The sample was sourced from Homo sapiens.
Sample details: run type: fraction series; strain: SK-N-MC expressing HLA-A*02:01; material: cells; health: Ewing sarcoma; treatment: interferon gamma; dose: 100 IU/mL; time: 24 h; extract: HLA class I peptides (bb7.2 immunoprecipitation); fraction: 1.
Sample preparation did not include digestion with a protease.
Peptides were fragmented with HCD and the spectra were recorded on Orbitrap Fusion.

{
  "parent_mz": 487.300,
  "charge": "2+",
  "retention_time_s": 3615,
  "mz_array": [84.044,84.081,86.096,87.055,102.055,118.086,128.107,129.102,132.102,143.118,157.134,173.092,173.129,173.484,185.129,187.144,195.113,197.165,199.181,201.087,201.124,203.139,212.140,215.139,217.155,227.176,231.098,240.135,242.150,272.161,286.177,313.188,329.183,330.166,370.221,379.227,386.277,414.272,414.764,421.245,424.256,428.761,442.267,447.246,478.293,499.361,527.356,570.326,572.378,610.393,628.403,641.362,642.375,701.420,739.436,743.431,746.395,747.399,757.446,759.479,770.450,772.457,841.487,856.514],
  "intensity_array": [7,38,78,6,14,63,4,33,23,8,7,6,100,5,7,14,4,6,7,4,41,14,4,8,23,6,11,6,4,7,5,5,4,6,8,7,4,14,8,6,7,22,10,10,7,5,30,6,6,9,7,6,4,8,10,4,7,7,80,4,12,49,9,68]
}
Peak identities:
* 84.044 = immonium E-H2O
* 84.081 = immonium K-NH3
* 86.096 = immonium L/I
* 102.055 = immonium E
* 118.086 = y1
* 157.134 = int AL-CO
* 173.092 = int TA
* 185.129 = int AL
* 187.144 = int IT-CO
* 199.181 = int LI-CO
* 212.140 = b2-H2O
* 215.139 = int IT
* 217.155 = y2
* 227.176 = int LI
* 231.098 = int TE
* 286.177 = int TAL
* 330.166 = int TEV
* 370.221 = b7-H2O²⁺
* 379.227 = b7²⁺
* 386.277 = a4
* 414.272 = b4
* 428.761 = b8²⁺
* 447.246 = y4
* 478.293 = precursor-H2O²⁺
* 499.361 = a5
* 527.356 = b5
* 610.393 = b6-H2O
* 628.403 = b6
* 739.436 = b7-H2O
* 757.446 = b7
* 856.514 = b8
Potential peptides:
  KTALITEVV (confidence 0.99)
Mods: none | Chemical formula: C44H80N10O14 | Monoisotopic mass: 972.5855 Da | Bond coverage: 5 of 8 | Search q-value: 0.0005 | Taxon: Homo sapiens | Residues the ladder does not order: K1-L4
Probable second peptide in the scan: SLAEKIQAL (2+, m/z 486.79): y1 132.102, b2 201.124, y2 203.139, b3 272.161, y5 572.378, y6 701.420, y7 772.457